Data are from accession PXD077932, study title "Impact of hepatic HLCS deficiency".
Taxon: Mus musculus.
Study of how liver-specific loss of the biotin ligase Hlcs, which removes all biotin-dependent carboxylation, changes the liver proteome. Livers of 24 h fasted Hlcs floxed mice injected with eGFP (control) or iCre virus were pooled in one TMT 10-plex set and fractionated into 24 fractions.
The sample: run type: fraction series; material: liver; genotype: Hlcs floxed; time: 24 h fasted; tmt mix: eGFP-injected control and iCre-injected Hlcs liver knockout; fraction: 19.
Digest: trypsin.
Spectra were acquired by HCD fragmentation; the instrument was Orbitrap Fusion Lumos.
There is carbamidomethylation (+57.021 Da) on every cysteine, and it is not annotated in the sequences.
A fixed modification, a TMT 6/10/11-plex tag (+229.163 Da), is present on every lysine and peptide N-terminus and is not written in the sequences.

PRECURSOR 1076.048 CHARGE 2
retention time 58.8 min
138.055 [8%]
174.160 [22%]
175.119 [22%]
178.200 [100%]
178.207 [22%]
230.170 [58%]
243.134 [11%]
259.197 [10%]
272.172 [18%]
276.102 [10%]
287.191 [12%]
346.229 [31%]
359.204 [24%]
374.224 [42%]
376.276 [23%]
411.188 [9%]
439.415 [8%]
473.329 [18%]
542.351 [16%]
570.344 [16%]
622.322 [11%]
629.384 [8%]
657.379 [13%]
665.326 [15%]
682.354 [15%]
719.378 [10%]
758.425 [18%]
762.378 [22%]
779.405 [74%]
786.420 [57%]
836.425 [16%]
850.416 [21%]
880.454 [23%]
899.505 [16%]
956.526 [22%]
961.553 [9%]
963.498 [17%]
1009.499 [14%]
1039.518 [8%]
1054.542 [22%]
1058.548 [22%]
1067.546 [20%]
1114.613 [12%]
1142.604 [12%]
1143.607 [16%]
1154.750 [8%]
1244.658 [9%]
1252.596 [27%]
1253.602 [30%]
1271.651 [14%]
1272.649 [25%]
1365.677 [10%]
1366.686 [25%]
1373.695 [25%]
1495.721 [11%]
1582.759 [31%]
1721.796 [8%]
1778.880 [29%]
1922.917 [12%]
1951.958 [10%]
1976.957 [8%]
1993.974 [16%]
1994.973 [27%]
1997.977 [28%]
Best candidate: GSPVSEIGWETPPPESPR
Estimated confidence: 99%
Modified residues: only the fixed ones
Cleavages seen: 14 of 17
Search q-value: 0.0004
Organism: Mus musculus
Measured neutral mass: 2150.081 Da
Order not shown by the fragments: P3-V4, P13-E15
Marked peaks:
138.055 [8%] [?]
174.160 [22%] [?]
175.119 [22%] [y1]
178.200 [100%] [?]
178.207 [22%] [?]
230.170 [58%] [tag ion]
243.134 [11%] [internal EI]
259.197 [10%] [a1]
272.172 [18%] [y2]
276.102 [10%] [?]
287.191 [12%] [b1]
346.229 [31%] [a2]
359.204 [24%] [y3]
374.224 [42%] [b2]
376.276 [23%] [?]
411.188 [9%] [internal PPES]
439.415 [8%] [?]
473.329 [18%] [?]
542.351 [16%] [a4]
570.344 [16%] [b4]
622.322 [11%] [?]
629.384 [8%] [a5]
657.379 [13%] [b5]
665.326 [15%] [y6-NH3]
682.354 [15%] [y6]
719.378 [10%] [?]
758.425 [18%] [a6]
762.378 [22%] [y7-NH3]
779.405 [74%] [y7]
786.420 [57%] [b6]
836.425 [16%] [?]
850.416 [21%] [?]
880.454 [23%] [y8]
899.505 [16%] [b7]
956.526 [22%] [b8]
961.553 [9%] [?]
963.498 [17%] [?]
1009.499 [14%] [y9]
1039.518 [8%] [?]
1054.542 [22%] [?]
1058.548 [22%] [?]
1067.546 [20%] [precursor-NH3²⁺]
1114.613 [12%] [a9]
1142.604 [12%] [b9]
1143.607 [16%] [b9 M+1]
1154.750 [8%] [?]
1244.658 [9%] [?]
1252.596 [27%] [y11]
1253.602 [30%] [y11 M+1]
1271.651 [14%] [b10]
1272.649 [25%] [?]
1365.677 [10%] [y12]
1366.686 [25%] [?]
1373.695 [25%] [?]
1495.721 [11%] [?]
1582.759 [31%] [?]
1721.796 [8%] [?]
1778.880 [29%] [?]
1922.917 [12%] [?]
1951.958 [10%] [?]
1976.957 [8%] [?]
1993.974 [16%] [?]
1994.973 [27%] [?]
1997.977 [28%] [?]